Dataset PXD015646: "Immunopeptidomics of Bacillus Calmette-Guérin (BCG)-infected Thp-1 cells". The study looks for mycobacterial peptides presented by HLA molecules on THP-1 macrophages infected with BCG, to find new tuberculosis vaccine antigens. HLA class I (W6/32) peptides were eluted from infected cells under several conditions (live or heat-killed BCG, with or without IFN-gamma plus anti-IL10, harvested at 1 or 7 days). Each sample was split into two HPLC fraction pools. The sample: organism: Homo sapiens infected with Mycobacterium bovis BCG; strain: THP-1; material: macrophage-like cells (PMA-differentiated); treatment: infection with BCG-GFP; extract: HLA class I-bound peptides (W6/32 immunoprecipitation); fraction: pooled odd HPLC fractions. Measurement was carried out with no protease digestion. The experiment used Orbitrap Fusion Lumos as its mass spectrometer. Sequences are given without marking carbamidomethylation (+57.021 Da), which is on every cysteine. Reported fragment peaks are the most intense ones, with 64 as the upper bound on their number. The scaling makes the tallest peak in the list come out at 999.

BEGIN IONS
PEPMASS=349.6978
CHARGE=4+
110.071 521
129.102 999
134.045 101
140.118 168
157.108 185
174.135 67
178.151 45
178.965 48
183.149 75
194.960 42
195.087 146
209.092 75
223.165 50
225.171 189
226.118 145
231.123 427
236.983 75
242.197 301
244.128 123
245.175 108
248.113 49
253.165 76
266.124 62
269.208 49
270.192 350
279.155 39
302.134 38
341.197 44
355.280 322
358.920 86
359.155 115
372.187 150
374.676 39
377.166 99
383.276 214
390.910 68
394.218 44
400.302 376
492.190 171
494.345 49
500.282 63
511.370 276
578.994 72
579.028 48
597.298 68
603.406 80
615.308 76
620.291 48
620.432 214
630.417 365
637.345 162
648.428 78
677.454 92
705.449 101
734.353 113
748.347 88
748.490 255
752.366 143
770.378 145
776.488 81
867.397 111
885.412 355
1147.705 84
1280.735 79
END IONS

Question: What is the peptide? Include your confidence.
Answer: {"RILKHGAKDKDD": "99%"}

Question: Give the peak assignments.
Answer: 110.071 is imm H | 134.045 is y1+ | 195.087 is int HG | 242.197 is a2+ | 244.128 is int KD | 253.165 is b2-NH3+ | 266.124 is int HGA | 270.192 is b2+ | 302.134 is y5-NH3++ | 355.280 is a3+ | 359.155 is y3-H2O+ | 372.187 is int GAKD | 374.676 is y7++ | 377.166 is y3+ | 383.276 is b3+ | 394.218 is int KHGA | 492.190 is y4+ | 494.345 is b4-NH3+ | 511.370 is b4+ | 620.291 is y5+ | 620.432 is a5+ | 630.417 is b5-H2O+ | 648.428 is b5+ | 677.454 is a6+ | 705.449 is b6+ | 748.347 is y7+ | 748.490 is a7+ | 776.488 is b7+ | 867.397 is y8-H2O+ | 885.412 is y8+ | 1147.705 is b10+

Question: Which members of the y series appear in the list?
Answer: y1, y3, y4, y5, y7 and y8.

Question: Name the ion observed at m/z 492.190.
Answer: m/z 492.190 is due to y4+, that is, the last 4 residues (DKDD), charge 1+.

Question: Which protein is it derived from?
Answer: Myosin regulatory light polypeptide 9 (MYL9, P24844, Homo sapiens), residues 161 to 172; number of other genes with the same peptide: 2.

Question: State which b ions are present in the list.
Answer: b2, b3, b4, b5, b6, b7 and b10.